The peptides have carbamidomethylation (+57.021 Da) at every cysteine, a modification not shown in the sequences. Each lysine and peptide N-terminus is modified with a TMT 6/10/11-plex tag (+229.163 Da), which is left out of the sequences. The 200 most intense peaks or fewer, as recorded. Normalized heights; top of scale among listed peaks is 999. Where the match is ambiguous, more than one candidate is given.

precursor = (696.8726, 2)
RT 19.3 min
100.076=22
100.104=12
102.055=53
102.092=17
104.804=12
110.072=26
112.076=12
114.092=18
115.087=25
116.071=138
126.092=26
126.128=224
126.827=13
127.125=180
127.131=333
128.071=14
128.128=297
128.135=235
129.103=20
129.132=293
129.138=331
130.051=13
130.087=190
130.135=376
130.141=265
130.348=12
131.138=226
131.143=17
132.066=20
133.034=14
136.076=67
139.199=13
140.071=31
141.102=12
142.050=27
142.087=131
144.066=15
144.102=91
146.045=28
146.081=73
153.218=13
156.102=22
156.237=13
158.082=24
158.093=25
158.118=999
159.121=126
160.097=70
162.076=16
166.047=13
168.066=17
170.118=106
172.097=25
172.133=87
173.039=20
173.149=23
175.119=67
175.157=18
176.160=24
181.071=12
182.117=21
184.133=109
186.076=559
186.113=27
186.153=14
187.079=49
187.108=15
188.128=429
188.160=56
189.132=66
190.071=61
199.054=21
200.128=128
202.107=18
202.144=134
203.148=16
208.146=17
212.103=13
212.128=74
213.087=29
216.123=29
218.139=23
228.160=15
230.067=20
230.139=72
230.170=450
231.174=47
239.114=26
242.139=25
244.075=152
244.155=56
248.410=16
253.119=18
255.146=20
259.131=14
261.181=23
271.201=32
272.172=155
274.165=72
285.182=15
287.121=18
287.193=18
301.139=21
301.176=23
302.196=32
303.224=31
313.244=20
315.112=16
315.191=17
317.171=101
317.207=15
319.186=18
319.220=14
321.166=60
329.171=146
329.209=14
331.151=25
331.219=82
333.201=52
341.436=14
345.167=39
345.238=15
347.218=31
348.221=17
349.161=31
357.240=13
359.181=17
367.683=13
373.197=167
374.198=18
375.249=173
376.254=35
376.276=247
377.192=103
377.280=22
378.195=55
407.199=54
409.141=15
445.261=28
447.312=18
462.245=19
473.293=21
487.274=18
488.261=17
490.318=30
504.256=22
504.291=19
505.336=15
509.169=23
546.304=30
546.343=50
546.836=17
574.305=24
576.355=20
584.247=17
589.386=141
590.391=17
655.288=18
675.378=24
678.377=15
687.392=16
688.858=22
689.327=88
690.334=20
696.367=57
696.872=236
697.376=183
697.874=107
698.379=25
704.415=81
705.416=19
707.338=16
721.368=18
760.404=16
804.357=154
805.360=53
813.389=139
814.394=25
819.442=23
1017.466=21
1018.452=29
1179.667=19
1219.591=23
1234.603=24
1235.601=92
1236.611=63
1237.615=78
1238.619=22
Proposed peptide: TNEDDVNK, probable
Modifications: only the fixed ones
Calculated mass: 1391.7298 Da
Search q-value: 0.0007
Residues whose order the peaks leave open: none
Peak annotations: 230.170 -> whole tag, 130.135 -> reporter, 127.131 -> reporter, 129.138 -> reporter, 128.128 -> reporter, 129.132 -> reporter, 130.141 -> reporter, 376.276 -> y1, 696.872 -> prec^2+, 128.135 -> reporter, 131.138 -> reporter, 126.128 -> reporter, 697.376 -> prec^2+ 13C, 127.125 -> reporter, 804.357 -> b5, 589.386 -> y3, 697.874 -> prec^2+ 13C2, 689.327 -> b4, 331.219 -> b1, 704.415 -> y4, 102.055 -> immonium E, 805.360 -> b5 13C, 231.174 -> whole tag 13C, 303.224 -> a1, 490.318 -> y2, 546.304 -> a3, 445.261 -> b2, 698.379 -> prec^2+ 13C3, 574.305 -> b3, 819.442 -> y5, 377.280 -> y1 13C, 473.293 -> y2-NH3, 1017.466 -> b7, 690.334 -> b4 13C, 705.416 -> y4 13C, 590.391 -> y3 13C, 131.143 -> reporter, 687.392 -> y4-NH3

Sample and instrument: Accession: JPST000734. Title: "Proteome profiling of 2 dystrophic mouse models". The biological material was derived from Mus musculus. The protease here was trypsin. How were the spectra acquired? On Q Exactive, using HCD.